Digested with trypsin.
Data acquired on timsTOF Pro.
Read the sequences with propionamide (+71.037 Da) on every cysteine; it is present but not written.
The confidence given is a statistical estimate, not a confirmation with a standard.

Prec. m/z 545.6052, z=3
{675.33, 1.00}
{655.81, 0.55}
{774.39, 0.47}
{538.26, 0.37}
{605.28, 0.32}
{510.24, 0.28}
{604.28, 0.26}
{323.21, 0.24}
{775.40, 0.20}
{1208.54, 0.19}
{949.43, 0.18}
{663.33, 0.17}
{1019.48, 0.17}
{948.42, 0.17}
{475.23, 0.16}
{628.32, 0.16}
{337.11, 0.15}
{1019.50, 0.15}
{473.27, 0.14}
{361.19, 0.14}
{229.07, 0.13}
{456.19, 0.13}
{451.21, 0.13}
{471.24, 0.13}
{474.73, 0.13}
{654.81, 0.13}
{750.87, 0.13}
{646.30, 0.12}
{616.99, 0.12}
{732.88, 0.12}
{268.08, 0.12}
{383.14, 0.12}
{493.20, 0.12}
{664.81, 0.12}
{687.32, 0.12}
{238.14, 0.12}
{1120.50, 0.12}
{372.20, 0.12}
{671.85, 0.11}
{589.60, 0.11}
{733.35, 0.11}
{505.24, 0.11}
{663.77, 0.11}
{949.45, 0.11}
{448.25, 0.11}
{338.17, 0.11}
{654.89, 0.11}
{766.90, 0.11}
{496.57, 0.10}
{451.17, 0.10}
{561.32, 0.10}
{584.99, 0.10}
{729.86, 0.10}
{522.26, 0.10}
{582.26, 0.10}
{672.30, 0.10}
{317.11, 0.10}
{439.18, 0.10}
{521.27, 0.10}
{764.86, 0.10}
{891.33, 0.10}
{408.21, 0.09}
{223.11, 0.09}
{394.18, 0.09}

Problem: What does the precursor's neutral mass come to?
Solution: Take the m/z, subtract 1.00728, multiply what remains by 3, and you get 1633.794 Da.

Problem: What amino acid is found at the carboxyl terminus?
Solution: Arginine, written R.

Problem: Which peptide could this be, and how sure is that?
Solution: INVTSTACVHEFSR
Estimated confidence: 99%

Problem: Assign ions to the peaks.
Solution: 338.17 = y5 2+, 510.24 = y8 2+, 538.26 = y4, 604.28 = y10 2+, 605.28 = b11-NH3 2+, 646.30 = y11-NH3 2+, 654.81 = y11 2+, 675.33 = y5, 687.32 = b12 2+, 774.39 = y6, 948.42 = y7, 949.43 = y7 isotope, 1019.48 = y8, 1120.50 = y9

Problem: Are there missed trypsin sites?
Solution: None present.

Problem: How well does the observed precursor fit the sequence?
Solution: The error is +3.4 ppm, given a calculated m/z of 545.6034.

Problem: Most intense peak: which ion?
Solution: Identity of m/z 675.33: y5 - the last 5 residues (HEFSR), charge 1+.

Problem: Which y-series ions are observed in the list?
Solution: y4, y5, y6, y7, y8, y9, y10 and y11.